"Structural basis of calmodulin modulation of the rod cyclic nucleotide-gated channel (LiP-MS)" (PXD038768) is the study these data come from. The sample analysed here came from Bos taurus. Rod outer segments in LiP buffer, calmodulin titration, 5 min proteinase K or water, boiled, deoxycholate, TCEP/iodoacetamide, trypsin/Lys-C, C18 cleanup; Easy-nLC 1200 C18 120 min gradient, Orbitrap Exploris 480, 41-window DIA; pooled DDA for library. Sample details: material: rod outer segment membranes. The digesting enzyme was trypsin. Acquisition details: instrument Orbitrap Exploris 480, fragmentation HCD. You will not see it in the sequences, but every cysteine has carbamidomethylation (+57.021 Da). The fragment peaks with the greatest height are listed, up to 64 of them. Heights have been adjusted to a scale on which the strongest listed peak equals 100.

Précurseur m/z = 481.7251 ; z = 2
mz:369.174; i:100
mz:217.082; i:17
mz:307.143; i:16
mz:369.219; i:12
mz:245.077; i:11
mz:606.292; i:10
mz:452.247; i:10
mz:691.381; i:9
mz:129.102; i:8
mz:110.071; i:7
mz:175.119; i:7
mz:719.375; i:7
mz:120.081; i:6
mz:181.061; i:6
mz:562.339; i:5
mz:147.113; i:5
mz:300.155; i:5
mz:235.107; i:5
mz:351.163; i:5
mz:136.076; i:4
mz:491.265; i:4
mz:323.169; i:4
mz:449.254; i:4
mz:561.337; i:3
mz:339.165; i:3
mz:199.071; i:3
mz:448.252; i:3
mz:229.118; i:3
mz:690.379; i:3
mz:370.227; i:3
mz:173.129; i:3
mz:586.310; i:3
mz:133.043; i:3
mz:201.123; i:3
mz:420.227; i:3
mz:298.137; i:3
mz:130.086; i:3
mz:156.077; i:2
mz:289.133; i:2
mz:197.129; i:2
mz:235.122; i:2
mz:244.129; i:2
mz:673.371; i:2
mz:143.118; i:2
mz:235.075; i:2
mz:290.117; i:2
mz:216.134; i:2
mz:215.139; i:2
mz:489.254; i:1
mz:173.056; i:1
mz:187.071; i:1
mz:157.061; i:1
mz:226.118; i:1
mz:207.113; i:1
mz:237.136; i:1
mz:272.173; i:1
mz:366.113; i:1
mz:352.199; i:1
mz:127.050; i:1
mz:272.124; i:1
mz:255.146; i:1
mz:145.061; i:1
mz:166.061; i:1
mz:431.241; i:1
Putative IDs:
* M[+15.9949]SMIDPPR (toss-up, 50%)
* MSM[+15.9949]IDPPR (long shot, 5%)
* something unlisted (toss-up, 45%)
These differ only in where the modification sits.
Neutral mass: 961.436 Da
What each peak is for the leading candidate: 369.219 -> y3+; 175.119 -> y1+; 235.075 -> b2+; 272.173 -> y2+; 366.113 -> b3+; 352.199 -> y3-NH3+; 255.146 -> y2-NH3+